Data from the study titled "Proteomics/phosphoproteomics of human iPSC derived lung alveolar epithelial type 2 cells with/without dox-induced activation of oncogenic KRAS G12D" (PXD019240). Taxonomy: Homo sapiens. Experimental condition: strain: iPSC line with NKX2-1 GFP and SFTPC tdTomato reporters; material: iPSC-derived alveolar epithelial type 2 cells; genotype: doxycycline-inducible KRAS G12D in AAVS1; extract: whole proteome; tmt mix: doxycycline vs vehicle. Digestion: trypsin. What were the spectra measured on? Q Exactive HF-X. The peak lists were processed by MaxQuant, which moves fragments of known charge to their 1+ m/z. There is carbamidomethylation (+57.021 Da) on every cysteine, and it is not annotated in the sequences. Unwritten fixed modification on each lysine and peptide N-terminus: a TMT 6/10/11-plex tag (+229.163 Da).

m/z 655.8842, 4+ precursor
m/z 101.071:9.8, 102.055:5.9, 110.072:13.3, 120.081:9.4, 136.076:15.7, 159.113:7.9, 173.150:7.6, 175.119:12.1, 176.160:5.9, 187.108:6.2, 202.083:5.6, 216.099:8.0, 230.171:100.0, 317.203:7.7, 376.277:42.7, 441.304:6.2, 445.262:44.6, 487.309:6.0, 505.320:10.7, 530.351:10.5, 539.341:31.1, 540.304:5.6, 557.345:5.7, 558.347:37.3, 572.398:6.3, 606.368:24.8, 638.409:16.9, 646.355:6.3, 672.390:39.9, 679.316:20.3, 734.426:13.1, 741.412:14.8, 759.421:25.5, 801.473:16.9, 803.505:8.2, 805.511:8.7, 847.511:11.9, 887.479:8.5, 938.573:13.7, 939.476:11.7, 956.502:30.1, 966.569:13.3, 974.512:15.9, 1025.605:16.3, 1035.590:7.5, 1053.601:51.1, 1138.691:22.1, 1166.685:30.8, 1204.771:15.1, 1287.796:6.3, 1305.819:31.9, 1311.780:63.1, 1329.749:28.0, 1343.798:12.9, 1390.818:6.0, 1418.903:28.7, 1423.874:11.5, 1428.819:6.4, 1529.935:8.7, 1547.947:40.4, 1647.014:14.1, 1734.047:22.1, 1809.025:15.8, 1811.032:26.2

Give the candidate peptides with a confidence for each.
SQLNSQSVEITKLQTEK (high)

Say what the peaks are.
immonium Q = 101.071; immonium E = 102.055; internal SV-CO = 159.113; internal SV = 187.108; internal NS = 202.083; internal SQ = 216.099; whole tag = 230.171; b1 = 317.203; y1 = 376.277; b2 = 445.262; y2-H2O = 487.309; y2 = 505.320; a3 = 530.351; b3 = 558.347; internal ITK = 572.398; y3 = 606.368; b4 = 672.390; y4 = 734.426; b5-H2O = 741.412; b5 = 759.421; y5 = 847.511; b6 = 887.479; b7-H2O = 956.502; b7 = 974.512; y6 = 1204.771; y7-H2O = 1287.796; y7 = 1305.819; y8 = 1418.903; y9-H2O = 1529.935; y9 = 1547.947; y10 = 1647.014; y11 = 1734.047

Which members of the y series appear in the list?
y1, y2, y3, y4, y5, y6, y7, y8, y9, y10 and y11.

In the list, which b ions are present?
b1, b2, b3, b4, b5, b6 and b7.